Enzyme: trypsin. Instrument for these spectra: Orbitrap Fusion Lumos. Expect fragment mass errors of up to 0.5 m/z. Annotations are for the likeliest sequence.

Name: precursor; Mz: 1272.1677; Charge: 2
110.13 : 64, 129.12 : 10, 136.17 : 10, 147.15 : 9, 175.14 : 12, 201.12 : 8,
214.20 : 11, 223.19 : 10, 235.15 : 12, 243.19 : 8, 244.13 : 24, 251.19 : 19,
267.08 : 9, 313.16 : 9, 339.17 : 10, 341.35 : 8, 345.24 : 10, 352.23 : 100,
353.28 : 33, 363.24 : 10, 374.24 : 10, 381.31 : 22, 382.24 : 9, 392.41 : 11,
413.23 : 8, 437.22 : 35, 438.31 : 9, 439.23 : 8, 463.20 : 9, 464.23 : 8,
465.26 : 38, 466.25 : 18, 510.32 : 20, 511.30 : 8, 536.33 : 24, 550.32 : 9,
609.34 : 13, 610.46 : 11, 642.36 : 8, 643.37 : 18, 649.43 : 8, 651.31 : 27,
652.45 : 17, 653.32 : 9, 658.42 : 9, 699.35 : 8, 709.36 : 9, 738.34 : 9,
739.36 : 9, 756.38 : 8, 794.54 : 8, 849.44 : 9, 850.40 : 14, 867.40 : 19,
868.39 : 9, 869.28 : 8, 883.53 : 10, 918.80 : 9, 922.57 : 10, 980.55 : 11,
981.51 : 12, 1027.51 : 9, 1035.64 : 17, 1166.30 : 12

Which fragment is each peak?
ion	m/z
y1	147.15
y2	244.13
y3	381.31
y4	510.32
y5	609.34
b3	352.23
b4	465.26
b5	536.33
b6	651.31
b7	738.34
b8	867.40
b9	980.55
y1-H2O	129.12
y3-H2O	363.24
b8-H2O	849.44
a4	437.22
H immonium	110.13
b3 iso1	353.28
y4 iso1	511.30
b8 iso1	868.39

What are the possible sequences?
TLHLADSELSEEALIQALVEHPK (99%)

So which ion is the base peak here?
m/z 352.23: b3, the first 3 residues (TLH), charge 1+.

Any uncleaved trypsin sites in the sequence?
Zero missed sites.

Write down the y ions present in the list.
y1, y2, y3, y4 and y5.

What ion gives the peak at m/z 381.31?
m/z 381.31 is assigned as y3, that is, the last 3 residues (HPK), charge 1+.